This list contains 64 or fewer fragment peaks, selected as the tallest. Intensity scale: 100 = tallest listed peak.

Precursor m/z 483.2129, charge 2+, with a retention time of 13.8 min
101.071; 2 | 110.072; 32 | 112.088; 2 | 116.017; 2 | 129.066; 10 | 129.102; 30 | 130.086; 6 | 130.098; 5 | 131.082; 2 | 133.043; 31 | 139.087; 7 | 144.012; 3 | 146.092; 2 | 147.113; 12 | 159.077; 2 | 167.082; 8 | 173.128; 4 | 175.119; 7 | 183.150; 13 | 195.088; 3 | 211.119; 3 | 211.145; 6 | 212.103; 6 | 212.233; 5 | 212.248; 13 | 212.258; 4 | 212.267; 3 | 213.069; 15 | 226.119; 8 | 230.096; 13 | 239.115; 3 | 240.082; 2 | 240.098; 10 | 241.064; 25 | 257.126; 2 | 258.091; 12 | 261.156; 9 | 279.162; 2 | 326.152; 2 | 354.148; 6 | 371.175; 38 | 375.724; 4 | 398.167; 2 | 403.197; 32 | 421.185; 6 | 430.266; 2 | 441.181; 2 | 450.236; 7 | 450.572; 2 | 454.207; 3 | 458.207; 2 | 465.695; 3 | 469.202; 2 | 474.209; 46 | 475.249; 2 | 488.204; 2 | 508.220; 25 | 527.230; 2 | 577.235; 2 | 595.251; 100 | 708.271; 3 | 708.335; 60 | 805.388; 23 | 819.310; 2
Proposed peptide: C[+57.0215]PISSC[+57.0215]NK
Probability: 0.99
Chemical formula: C37H64N12O14S2; Calculated monoisotopic mass: 964.4106 Da; Mass error: +0.6 ppm; Neutral mass: 964.411 Da
Peak identities: 595.251 = y5, 708.335 = y6, 474.209 = precursor-H2O^2+, 371.175 = b3, 403.197 = y7^2+, 133.043 = a1, 129.102 = y1-H2O, 508.220 = y4, 805.388 = y7, 183.150 = int PI-CO, 230.096 = a2, 147.113 = y1, 258.091 = b2, 261.156 = y2, 130.086 = y1-NH3, 421.185 = y3, 211.145 = int PI, 527.230 = b5-H2O, 577.235 = y5-H2O, 458.207 = b4, 819.310 = b7, 240.082 = b2-H2O

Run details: Source species: Homo sapiens. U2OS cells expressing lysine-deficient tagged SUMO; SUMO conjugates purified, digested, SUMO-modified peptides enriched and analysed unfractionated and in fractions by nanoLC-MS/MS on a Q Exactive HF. Sample conditions: strain: U2OS; material: cells; method: Q Exactive HF; fraction: F1. Protease used: trypsin. Fragmentation method: HCD.